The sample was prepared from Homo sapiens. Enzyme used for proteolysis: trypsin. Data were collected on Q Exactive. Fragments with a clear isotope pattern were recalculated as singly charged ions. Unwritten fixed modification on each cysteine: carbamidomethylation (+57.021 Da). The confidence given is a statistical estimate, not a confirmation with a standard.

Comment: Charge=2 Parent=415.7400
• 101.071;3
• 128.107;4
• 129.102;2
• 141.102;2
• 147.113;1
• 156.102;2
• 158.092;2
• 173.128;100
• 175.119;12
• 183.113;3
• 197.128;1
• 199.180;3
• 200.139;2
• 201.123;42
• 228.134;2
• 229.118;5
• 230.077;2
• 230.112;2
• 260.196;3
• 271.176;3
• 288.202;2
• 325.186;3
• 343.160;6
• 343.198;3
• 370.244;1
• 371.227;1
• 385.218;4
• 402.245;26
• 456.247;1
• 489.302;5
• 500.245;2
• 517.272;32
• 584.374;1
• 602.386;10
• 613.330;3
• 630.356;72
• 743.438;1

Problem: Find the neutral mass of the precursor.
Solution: 829.465 Da, which is the difference m/z − 1.00728 multiplied by 2.

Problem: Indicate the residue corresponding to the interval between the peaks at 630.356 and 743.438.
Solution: Spacing 113.082 -> leucine or isoleucine (L/I), residue mass 113.084.

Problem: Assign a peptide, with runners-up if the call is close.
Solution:
1. SLLDNLR (confident)

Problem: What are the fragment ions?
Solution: 158.092 [y1-NH3+], 173.128 [a2+], 175.119 [y1+], 183.113 [b2-H2O+], 200.139 [int. NL-CO], 201.123 [b2+], 228.134 [int. NL], 229.118 [int. LD], 230.077 [int. DN], 271.176 [y2-NH3+], 288.202 [y2+], 343.160 [int. LDN], 385.218 [y3-NH3+], 402.245 [y3+], 456.247 [int. LLDN], 500.245 [y4-NH3+], 517.272 [y4+], 613.330 [y5-NH3+], 630.356 [y5+], 743.438 [y6+]